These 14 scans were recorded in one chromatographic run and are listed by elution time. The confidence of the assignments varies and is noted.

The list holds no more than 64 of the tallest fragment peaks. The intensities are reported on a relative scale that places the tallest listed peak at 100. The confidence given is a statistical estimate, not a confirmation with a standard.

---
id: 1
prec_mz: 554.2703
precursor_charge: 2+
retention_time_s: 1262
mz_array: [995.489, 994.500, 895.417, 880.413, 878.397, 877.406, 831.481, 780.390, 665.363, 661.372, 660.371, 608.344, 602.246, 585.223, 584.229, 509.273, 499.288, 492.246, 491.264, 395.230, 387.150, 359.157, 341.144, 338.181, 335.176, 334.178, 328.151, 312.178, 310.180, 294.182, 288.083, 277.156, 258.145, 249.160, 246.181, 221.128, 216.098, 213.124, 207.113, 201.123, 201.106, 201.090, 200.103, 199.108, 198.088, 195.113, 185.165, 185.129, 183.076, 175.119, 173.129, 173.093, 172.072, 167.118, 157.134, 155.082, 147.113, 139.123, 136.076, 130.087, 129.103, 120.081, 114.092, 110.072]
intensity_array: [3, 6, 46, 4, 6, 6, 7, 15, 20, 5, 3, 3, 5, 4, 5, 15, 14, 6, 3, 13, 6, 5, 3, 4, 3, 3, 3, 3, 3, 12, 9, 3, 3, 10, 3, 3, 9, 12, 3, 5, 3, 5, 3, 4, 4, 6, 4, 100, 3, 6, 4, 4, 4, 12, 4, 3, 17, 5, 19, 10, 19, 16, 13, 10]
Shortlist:
* [Acetyl]-AVDDGVNTFK, probability 70%
Ions assigned: imm. F 120.081; y1-H2O 129.103; y1-NH3 130.087; y1 147.113; a2 185.129; b2-H2O 195.113; int(NT-H2O) 198.088; b2 213.124; int(NT) 216.098; y2-NH3 277.156; int(DDG) 288.083; y2 294.182; b3 328.151; int(VDDG) 387.150; y3 395.230; y4-H2O 491.264; y4-NH3 492.246; y4 509.273; y5 608.344; y6 665.363; y7 780.390; y8-H2O 877.406; y8-NH3 878.397; y8 895.417

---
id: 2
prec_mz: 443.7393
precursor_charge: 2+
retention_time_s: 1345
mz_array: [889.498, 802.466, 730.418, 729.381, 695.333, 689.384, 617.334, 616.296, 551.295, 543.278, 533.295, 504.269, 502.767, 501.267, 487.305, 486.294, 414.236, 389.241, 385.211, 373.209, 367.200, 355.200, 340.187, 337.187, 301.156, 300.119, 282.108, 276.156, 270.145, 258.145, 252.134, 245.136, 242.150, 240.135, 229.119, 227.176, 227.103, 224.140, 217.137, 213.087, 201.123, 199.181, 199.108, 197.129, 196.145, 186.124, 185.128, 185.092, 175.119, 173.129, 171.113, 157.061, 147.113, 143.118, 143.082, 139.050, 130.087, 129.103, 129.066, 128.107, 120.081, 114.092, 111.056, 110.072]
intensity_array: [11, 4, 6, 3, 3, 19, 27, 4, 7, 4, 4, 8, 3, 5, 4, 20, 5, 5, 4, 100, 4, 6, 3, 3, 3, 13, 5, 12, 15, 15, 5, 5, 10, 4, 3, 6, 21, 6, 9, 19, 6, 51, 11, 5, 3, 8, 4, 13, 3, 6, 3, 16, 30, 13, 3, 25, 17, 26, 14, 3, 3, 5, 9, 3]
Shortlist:
* [Acetyl]-GGIMLPEK, probability 85%
Protein match: 10 kDa heat shock protein, mitochondrial (HSPE1, P61604); Residues: 29-36
Ions assigned: a2 129.066; y1-H2O 129.103; y1-NH3 130.087; b2-H2O 139.050; int(GI-CO) 143.118; y1 147.113; b2 157.061; int(GI) 171.113; int(PE-CO) 199.108; int(PE) 227.103; a3 242.150; b3-H2O 252.134; y2-H2O 258.145; b3 270.145; y2 276.156; int(LPE) 340.187; y3-H2O 355.200; y3 373.209; y4 486.294; y5 617.334; y6 730.418

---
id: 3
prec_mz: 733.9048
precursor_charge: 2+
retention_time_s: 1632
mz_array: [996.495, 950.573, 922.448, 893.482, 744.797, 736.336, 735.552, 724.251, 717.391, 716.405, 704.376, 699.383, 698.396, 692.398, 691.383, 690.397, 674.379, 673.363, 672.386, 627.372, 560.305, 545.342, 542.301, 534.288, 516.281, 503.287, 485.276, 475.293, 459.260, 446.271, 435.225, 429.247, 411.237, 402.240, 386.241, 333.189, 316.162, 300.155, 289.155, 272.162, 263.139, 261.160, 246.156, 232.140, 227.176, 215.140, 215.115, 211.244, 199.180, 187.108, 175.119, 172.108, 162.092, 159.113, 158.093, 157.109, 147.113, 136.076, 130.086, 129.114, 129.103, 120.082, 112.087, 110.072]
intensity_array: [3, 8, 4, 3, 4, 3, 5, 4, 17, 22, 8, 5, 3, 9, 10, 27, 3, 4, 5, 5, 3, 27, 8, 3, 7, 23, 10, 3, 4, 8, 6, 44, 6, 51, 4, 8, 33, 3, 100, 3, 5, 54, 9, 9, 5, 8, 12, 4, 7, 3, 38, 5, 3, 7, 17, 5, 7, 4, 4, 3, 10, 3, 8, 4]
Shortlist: unknown

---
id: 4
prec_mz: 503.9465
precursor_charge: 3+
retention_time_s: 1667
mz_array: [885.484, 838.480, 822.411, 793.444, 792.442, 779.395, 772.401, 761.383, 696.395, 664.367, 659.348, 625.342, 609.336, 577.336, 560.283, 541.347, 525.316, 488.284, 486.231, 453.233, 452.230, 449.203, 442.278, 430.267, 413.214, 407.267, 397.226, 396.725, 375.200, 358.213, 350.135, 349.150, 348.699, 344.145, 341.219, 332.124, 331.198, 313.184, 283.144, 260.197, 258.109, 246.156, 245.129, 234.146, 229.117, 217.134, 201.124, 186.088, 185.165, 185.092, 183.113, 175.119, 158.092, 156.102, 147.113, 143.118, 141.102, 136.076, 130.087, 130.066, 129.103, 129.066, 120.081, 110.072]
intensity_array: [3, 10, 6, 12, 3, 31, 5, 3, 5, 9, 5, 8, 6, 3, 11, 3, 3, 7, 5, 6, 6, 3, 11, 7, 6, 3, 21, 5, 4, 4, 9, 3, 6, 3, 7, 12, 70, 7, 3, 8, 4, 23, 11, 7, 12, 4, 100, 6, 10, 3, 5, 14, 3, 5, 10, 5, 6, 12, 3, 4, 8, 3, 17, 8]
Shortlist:
* [Acetyl]-RVDPVYIHLAER, probability 30%
Ions assigned: imm. H 110.072; imm. Y 136.076; y1-NH3 158.092; y1 175.119; y3 375.200; b3 413.214; y4 488.284; b5 609.336; y5 625.342; b11-H2O²⁺ 659.348; b6 772.401; b7 885.484

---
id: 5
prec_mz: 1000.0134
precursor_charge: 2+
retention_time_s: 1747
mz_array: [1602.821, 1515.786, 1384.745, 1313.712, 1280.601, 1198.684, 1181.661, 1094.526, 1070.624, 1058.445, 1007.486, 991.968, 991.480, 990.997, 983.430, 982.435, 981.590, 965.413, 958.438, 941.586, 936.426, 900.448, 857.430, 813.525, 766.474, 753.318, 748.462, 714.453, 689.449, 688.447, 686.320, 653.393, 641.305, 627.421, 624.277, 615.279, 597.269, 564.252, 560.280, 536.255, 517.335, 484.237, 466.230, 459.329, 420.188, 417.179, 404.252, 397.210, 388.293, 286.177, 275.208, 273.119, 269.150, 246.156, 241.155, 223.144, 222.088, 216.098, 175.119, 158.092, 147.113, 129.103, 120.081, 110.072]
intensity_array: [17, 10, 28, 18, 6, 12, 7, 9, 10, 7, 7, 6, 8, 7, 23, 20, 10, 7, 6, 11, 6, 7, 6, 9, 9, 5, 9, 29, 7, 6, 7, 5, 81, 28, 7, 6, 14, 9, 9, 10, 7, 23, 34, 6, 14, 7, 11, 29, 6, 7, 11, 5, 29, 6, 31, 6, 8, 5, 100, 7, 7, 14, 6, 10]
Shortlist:
* [Delta:H(2)C(2)]-ELQSMADQEQVSPAAIKK, probability 90%
Protein match: Pyrroline-5-carboxylate reductase 1, mitochondrial (PYCR1, P32322); Residues: 267-284
Ions assigned: y1-H2O 129.103; y1 147.113; int(QS) 216.098; a2 241.155; b2 269.150; y2 275.208; y3 388.293; b3 397.210; y4 459.329; b4-H2O 466.230; b4 484.237; b5-H2O 597.269; b5 615.279; y6 627.421; b6 686.320; y7 714.453; y8 813.525; y16-NH3²⁺ 857.430; y9 941.586; b9 1058.445; y10 1070.624; y11-NH3 1181.661; y11 1198.684; y12 1313.712; y13 1384.745; y14 1515.786; y15 1602.821

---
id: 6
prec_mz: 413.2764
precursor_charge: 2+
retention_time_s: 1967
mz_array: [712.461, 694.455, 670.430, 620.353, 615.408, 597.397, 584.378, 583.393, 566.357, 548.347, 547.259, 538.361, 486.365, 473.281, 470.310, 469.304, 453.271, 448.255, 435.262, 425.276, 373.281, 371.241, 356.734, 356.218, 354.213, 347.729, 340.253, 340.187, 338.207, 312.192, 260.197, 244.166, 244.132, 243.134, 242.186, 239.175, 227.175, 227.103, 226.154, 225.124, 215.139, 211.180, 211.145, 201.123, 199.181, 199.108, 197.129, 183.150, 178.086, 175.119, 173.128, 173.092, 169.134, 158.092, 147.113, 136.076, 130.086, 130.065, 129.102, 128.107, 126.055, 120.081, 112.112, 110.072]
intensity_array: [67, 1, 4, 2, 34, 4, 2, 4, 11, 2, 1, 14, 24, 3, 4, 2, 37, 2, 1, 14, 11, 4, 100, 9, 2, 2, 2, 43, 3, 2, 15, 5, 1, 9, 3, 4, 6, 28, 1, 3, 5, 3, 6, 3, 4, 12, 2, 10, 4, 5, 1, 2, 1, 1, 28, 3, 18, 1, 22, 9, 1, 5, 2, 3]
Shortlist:
* LPELLLK, probability 90%
Ions assigned: y1-H2O 129.102; y1-NH3 130.086; y1 147.113; a2 183.150; int(PE-CO) 199.108; int(LL-CO) 199.181; b2 211.145; int(EL-CO) 215.139; int(EL-H2O) 225.124; int(PE) 227.103; int(LL) 227.175; y2-H2O 242.186; int(EL) 243.134; y2 260.197; a3 312.192; int(ELL-H2O) 338.207; b3 340.187; y6-H2O²⁺ 347.729; int(ELL) 356.218; y6²⁺ 356.734; y3 373.281; a4 425.276; b4-H2O 435.262; b4 453.271; int(ELLL) 469.304; y4 486.365; a5 538.361; b5-H2O 548.347; b5 566.357; y5-H2O 597.397; y5 615.408; y6-H2O 694.455; y6 712.461

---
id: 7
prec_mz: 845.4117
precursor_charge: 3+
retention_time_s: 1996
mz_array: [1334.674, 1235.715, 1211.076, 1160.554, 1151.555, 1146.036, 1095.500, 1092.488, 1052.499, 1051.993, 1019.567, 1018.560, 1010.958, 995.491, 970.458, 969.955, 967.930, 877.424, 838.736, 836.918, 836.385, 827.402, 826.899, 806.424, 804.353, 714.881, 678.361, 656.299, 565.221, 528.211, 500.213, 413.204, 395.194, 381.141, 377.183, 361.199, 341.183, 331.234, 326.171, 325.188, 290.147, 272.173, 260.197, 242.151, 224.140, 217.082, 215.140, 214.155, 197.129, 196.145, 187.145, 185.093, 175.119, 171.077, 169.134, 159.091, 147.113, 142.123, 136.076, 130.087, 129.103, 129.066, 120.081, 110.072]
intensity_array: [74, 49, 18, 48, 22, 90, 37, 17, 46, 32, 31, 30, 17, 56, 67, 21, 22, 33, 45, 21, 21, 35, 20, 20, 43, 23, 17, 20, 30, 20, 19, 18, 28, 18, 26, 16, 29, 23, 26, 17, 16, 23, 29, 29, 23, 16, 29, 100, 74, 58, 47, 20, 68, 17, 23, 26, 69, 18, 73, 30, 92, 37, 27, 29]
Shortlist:
* ITSENPD[Dehydrated]EGFKPSSGTVQELNFR, probability 25%
* ITSENPDE[Dehydrated]GFKPSSGTVQELNFR, probability 10%
Localization is not certain.
Ions assigned under the best match: imm. F 120.081; y1 175.119; a2 187.145; b2-H2O 197.129; b2 215.140; int(PD[Dehydrated]EG) 381.141; b4-H2O 413.204; int(PD[Dehydrated]EGF) 528.211; y5 678.361; y6 806.424; y18²⁺ 995.491; y21-H2O²⁺ 1151.555; y21²⁺ 1160.554; y22²⁺ 1211.076; y12 1334.674

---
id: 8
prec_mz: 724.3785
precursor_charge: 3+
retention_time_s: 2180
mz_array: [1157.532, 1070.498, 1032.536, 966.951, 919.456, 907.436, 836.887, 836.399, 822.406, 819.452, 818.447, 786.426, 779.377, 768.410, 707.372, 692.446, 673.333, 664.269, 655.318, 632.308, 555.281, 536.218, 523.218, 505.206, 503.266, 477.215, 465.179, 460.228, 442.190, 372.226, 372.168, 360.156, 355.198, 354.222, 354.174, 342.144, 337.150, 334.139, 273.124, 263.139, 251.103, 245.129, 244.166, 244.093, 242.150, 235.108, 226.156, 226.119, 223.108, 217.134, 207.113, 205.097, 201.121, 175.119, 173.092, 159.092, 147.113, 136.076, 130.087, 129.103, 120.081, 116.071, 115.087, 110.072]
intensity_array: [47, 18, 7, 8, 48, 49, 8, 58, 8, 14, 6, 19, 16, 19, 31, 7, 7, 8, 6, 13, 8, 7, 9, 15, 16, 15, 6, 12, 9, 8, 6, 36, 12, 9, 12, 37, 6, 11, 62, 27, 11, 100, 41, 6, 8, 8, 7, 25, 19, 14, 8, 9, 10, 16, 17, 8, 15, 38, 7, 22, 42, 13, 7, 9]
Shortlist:
* FSHLTSLPQQLPSQ[Deamidated]QLMSK, probability 45%
* FSHLTSLPQQLPSQQ[Deamidated]LMSK, probability 45%
Localization is not certain.
Protein match: La-related protein 1 (LARP1, Q6PKG0); Residues: 579-597
Ions assigned under the best match: imm. H 110.072; imm. F 120.081; y1-H2O 129.103; y1-NH3 130.087; y1 147.113; a2 207.113; b2 235.108; b3 372.168; y8²⁺ 460.228; b6-H2O 655.318; b6 673.333; b7-H2O 768.410; b7 786.426; y7 822.406; y8 919.456; y9 1032.536

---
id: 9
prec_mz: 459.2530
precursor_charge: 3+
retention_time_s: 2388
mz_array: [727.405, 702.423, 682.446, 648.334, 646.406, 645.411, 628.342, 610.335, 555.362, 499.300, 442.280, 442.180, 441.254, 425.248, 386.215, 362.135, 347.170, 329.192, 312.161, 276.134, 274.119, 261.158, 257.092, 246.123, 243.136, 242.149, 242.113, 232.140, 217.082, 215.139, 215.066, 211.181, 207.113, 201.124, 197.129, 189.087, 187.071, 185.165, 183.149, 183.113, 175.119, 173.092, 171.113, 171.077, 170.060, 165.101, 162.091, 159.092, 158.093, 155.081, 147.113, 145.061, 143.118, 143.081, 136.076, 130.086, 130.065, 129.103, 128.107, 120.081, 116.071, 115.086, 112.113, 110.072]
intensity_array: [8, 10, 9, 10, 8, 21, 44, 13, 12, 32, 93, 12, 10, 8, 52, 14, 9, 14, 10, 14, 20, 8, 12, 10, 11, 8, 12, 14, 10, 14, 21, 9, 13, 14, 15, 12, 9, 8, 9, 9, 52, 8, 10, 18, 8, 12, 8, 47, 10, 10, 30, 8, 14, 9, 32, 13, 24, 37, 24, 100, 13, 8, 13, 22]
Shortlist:
* STAFQLVELGPGR picked at isotope +1, probability 99%
Protein match: Protein arginine methyltransferase NDUFAF7, mitochondrial (NDUFAF7, Q7L592); Residues: 115-127
Ions assigned: imm. F 120.081; y1-NH3 158.093; y3²⁺ 165.101; b2-H2O 171.077; y1 175.119; b2 189.087; y2 232.140; b3-H2O 242.113; y3 329.192; int(AFQ) 347.170; y4 386.215; y5 499.300; y6-H2O 610.335; y6 628.342; b6 648.334; y7 727.405

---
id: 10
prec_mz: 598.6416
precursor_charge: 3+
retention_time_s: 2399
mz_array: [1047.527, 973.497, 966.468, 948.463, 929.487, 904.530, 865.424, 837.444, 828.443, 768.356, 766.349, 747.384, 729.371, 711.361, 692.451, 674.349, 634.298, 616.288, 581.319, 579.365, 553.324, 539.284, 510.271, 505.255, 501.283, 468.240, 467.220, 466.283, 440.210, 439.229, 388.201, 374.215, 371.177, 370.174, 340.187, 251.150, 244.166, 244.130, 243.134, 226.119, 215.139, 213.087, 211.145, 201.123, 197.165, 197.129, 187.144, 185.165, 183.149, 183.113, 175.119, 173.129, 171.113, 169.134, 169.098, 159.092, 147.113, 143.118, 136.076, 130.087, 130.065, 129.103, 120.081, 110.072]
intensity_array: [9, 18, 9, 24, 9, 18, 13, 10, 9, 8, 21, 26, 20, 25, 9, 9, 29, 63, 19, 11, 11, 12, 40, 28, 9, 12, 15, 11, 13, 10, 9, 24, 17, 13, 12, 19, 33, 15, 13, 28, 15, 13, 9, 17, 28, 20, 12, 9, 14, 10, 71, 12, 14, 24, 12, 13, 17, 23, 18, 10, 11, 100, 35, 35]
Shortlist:
* LDTHPAMVTVLE[Dehydrated]MGAAR, probability 70%
Ions assigned: imm. H 110.072; y1 175.119; a2 201.123; y4 374.215; a4 439.229; b4 467.220; y5 505.255; y6 616.288; y7-H2O 711.361; y7 729.371; b7 766.349; y8 828.443; b8 865.424; y9 929.487; b9-H2O 948.463; b9 966.468; b10-H2O 1047.527

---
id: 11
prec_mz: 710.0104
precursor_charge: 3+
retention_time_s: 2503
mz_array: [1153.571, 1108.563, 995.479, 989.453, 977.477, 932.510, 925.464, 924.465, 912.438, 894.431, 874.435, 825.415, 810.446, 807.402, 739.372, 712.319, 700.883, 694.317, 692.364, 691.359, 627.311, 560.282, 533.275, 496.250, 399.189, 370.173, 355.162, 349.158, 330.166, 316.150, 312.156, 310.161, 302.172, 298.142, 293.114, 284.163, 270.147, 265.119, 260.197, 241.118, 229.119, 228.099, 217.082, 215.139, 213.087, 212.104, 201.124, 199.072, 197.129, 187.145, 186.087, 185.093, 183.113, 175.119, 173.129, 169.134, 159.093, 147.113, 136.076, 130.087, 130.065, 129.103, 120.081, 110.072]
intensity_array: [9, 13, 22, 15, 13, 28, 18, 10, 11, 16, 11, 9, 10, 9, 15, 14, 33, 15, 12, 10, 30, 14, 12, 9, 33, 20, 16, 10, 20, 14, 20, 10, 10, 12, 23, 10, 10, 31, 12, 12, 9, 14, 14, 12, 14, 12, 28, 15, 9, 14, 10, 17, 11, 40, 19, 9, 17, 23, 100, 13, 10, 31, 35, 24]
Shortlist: none found

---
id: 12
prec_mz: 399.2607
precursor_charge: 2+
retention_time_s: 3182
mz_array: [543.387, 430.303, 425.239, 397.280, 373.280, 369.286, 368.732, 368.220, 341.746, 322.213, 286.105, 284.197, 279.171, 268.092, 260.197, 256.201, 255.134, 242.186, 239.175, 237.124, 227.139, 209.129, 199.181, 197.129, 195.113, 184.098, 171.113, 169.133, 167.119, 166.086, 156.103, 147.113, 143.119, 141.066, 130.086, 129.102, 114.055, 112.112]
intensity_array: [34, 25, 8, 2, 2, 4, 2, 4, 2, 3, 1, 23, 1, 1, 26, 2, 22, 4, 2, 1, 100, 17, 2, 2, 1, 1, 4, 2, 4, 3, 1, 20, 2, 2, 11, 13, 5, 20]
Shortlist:
* [Delta:H(2)C(2)]-DLLGIIK, probability 80%
Ions assigned: a1 114.055; y1-H2O 129.102; y1-NH3 130.086; int(LG-CO) 143.119; y1 147.113; int(LG) 171.113; a2 227.139; b2-H2O 237.124; y2-H2O 242.186; b2 255.134; y2 260.197; int(LLG) 284.197; b3 368.220; y3 373.280; int(LLGI) 397.280; b4 425.239; y4 430.303; y5 543.387

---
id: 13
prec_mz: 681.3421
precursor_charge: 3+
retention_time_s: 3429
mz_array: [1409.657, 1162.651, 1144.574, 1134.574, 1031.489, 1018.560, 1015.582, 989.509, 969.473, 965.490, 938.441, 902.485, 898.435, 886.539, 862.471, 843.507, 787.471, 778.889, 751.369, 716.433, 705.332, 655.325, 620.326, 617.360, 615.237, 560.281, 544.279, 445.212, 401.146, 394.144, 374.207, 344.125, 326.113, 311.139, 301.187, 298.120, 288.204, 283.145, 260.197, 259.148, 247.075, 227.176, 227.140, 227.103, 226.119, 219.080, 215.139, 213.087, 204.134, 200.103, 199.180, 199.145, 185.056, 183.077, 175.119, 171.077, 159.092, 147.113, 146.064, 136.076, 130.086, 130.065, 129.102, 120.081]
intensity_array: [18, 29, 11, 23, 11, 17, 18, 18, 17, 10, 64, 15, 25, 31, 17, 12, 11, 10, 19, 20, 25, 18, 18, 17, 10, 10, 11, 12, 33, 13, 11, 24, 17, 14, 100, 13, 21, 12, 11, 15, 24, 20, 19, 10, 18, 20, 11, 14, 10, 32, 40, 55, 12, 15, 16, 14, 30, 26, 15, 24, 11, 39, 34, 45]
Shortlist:
* [Acetyl]-MLQAPESVLAEHYQDLR, probability 35%
Ions assigned: imm. Y 136.076; a1 146.064; y1 175.119; a2 259.148; y2 288.204; y13²⁺ 778.889; b8 898.435; y8 1031.489; y9 1144.574

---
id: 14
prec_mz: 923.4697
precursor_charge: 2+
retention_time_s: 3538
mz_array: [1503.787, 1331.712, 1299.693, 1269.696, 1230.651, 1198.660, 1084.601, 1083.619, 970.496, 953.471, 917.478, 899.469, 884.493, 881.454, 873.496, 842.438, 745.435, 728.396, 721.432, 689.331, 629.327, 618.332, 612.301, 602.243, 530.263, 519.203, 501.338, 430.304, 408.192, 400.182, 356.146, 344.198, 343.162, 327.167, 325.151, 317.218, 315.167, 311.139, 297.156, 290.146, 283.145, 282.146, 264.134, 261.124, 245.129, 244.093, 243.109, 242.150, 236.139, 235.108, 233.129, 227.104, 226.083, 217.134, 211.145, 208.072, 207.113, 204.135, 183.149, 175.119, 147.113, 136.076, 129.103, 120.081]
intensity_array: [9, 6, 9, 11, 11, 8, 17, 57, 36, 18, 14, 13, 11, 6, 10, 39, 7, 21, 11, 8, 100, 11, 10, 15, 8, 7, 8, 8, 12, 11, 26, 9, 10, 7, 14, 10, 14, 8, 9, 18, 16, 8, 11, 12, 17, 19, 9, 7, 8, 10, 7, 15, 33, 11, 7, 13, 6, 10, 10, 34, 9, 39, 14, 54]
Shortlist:
* [Acetyl]-NSVGFSSQLYGYALLGK, probability 85%
Protein match: Small ribosomal subunit protein mS27 (MRPS27, Q92552); Residues: 217-233
Ions assigned: imm. F 120.081; y1-H2O 129.103; imm. Y 136.076; y1 147.113; y2 204.135; b2-H2O 226.083; b2 244.093; a3 315.167; y3 317.218; b3-H2O 325.151; b3 343.162; b4 400.182; y4 430.304; y5 501.338; y7 721.432; y8 884.493; y12 1299.693; y14 1503.787

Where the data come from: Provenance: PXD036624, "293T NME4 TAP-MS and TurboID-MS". Species: Homo sapiens. Experimental condition: strain: HEK293T; material: cells; treatment: bait: NME4. Digestion of the proteins employed trypsin. Instrument: Q Exactive HF; fragmentation: HCD.